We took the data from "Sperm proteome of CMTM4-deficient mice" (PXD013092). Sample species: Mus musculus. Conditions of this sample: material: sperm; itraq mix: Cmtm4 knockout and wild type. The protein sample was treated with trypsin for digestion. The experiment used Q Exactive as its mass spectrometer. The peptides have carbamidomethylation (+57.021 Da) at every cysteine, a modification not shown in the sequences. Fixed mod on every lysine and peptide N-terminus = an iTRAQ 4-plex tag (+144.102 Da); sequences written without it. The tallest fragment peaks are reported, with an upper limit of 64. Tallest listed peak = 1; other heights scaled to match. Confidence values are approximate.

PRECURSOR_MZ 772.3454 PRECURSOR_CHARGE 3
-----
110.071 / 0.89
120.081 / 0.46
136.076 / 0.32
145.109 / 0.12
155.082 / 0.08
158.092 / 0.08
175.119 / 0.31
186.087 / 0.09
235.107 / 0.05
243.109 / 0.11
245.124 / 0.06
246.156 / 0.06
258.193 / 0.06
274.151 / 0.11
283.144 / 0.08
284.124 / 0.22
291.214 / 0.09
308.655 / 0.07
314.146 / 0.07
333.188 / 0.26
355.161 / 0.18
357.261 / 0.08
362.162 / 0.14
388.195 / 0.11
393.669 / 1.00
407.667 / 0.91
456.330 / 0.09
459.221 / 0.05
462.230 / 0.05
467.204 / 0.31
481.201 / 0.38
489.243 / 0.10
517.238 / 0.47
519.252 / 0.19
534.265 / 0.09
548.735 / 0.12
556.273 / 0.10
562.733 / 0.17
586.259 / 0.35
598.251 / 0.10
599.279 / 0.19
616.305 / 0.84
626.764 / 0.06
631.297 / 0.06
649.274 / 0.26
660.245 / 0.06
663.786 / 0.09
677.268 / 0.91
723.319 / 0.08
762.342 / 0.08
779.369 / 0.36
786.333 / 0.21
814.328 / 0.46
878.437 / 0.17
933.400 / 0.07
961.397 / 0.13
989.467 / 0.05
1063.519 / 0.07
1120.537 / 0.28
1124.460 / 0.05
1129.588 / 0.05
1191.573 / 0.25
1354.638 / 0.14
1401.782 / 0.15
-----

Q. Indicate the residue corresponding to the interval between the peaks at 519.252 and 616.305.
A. Gap 97.053: proline (P), residue mass 97.053.

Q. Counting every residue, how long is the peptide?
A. The peptide has 19 residues.

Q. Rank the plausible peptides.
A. ENECHFYAGGQVYPGEASR (prob. 0.99)

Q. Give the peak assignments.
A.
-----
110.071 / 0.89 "H immonium"
120.081 / 0.46 "F immonium"
136.076 / 0.32 "Y immonium"
145.109 / 0.12 "intact tag"
155.082 / 0.08 "int(PG)"
158.092 / 0.08 "y1-17"
175.119 / 0.31 "y1"
186.087 / 0.09 "int(GQ)"
235.107 / 0.05 "int(YA)"
243.109 / 0.11 "int(GGQ)"
245.124 / 0.06 "y2-17"
246.156 / 0.06 "a1"
258.193 / 0.06 "none"
274.151 / 0.11 "b1"
283.144 / 0.08 "none"
284.124 / 0.22 "int(PGE)"
291.214 / 0.09 "none"
308.655 / 0.07 "y6^2"
314.146 / 0.07 "int(AGGQ)"
333.188 / 0.26 "y3"
355.161 / 0.18 "int(PGEA)"
357.261 / 0.08 "none"
362.162 / 0.14 "none"
388.195 / 0.11 "b2"
393.669 / 1.00 "none"
407.667 / 0.91 "b5^2"
456.330 / 0.09 "none"
459.221 / 0.05 "none"
462.230 / 0.05 "y4"
467.204 / 0.31 "none"
481.201 / 0.38 "b6^2"
489.243 / 0.10 "a3"
517.238 / 0.47 "b3"
519.252 / 0.19 "y5"
534.265 / 0.09 "none"
548.735 / 0.12 "none"
556.273 / 0.10 "none"
562.733 / 0.17 "b7^2"
586.259 / 0.35 "none"
598.251 / 0.10 "b8^2"
599.279 / 0.19 "y6-17"
616.305 / 0.84 "y6"
626.764 / 0.06 "b9^2"
631.297 / 0.06 "none"
649.274 / 0.26 "a4"
660.245 / 0.06 "b4-17"
663.786 / 0.09 "none"
677.268 / 0.91 "b4"
723.319 / 0.08 "none"
762.342 / 0.08 "y7-17"
779.369 / 0.36 "y7"
786.333 / 0.21 "a5"
814.328 / 0.46 "b5"
878.437 / 0.17 "y8"
933.400 / 0.07 "a6"
961.397 / 0.13 "b6"
989.467 / 0.05 "y9-17"
1063.519 / 0.07 "y10"
1120.537 / 0.28 "y11"
1124.460 / 0.05 "b7"
1129.588 / 0.05 "none"
1191.573 / 0.25 "y12"
1354.638 / 0.14 "y13"
1401.782 / 0.15 "none"
-----

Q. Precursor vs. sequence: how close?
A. Computed m/z 772.3471, giving -2.2 ppm error.